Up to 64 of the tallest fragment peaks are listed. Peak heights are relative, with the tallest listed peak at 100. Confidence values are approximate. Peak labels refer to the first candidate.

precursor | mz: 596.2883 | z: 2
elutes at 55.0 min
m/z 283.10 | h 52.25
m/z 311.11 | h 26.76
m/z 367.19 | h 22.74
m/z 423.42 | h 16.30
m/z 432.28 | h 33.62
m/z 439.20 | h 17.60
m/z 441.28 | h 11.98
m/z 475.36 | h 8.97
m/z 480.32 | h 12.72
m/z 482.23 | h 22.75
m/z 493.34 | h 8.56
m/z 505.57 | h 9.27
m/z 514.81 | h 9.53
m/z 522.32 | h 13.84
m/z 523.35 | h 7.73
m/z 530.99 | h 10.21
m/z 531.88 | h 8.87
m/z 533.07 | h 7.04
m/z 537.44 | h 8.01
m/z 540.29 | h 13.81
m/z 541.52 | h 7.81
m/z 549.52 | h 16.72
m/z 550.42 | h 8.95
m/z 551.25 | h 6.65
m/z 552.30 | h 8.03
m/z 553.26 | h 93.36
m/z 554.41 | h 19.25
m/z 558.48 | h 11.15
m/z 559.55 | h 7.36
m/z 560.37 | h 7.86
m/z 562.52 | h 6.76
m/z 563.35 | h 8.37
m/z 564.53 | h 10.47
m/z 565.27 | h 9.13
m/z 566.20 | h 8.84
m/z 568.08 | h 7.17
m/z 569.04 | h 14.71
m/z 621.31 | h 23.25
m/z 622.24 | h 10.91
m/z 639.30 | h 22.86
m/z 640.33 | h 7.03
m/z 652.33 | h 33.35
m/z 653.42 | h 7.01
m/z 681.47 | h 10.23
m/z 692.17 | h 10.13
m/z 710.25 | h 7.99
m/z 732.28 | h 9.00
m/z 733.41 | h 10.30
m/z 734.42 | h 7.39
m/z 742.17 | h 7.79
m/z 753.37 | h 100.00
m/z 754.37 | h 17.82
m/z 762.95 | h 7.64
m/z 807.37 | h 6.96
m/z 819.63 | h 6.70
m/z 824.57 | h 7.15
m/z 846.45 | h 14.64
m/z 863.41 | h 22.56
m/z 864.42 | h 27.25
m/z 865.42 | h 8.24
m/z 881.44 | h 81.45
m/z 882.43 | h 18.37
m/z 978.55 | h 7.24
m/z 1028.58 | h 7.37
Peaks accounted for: 367.19: y3 +YGK, 482.23: y4 +D, 553.26: y5 +A, 652.33: y6 +V, 753.37: y7 +T, 881.44: y8 +Q, 441.28: y8 2+, 514.81: y9 2+ +F, 311.11: b2 +YF, 439.20: b3 +Q, 540.29: b4 +T, 639.30: b5 +V, 710.25: b6 +A, 863.41: y8-H2O, 864.42: y8-NH3, 432.28: y8-H2O 2+, 522.32: b4-H2O, 621.31: b5-H2O, 807.37: b7-H2O, 283.10: a2, 554.41: y5 13C, 640.33: b5 13C, 653.42: y6 13C, 754.37: y7 13C, 865.42: y8-NH3 13C, 882.43: y8 13C
Top candidate: YFQTVADYGK 99%
Modifications: none; Calculated mass: 1190.5608 Da; Precursor error: +1.1 ppm; Matched intensity: 67%; Bond coverage: 7 of 9; Observed mass: 1190.562 Da; Cleavage: one end was not made by the enzyme; Residues whose order the peaks leave open: Y8-K10

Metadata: The protease used was trypsin. Acquisition details: instrument LTQ Orbitrap Velos, fragmentation CID. Low-resolution MS/MS; allow 0.5 m/z on fragment masses.